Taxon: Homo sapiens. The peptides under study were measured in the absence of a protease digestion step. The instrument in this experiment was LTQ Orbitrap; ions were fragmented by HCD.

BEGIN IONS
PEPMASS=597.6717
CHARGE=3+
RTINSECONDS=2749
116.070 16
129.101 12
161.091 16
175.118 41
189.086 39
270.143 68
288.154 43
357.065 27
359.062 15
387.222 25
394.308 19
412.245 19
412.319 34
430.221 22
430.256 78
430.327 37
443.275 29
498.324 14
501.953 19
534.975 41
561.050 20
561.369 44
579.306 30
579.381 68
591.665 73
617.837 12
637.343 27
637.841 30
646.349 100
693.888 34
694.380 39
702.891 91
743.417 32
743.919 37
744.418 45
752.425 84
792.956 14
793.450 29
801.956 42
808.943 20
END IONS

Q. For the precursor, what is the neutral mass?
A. 1789.993 Da. Working: subtract the proton mass 1.00728 from the m/z, then multiply by 3.

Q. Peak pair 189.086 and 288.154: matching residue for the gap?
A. Gap of 99.068 observed, consistent with residue mass 99.068 for valine (V).

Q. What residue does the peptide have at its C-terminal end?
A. Arginine, i.e. R.

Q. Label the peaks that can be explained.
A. {"y1 +R": 175.118, "y6^2": 443.275, "y9^2 +AYD": 617.837, "y10^2 +G": 646.349, "y11^2 +L": 702.891, "y12^2 +V": 752.425, "y12^3": 501.953, "y13^2 +V": 801.956, "y13^3": 534.975, "b2 +ST": 189.086, "b3 +V": 288.154, "b4 +V": 387.222, "b13^2": 744.418, "b14^2 +E": 808.943, "y10-H2O^2": 637.343, "y10-NH3^2": 637.841, "y11-H2O^2": 693.888, "y11-NH3^2": 694.380, "y12-H2O^2": 743.417, "y12-NH3^2": 743.919, "y13-H2O^2": 792.956, "y13-NH3^2": 793.450, "b3-H2O": 270.143, "a2": 161.091, "precursor-H2O^3": 591.665}

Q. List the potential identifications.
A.
1) STVVLGAYDLRRRER (prob. 99%)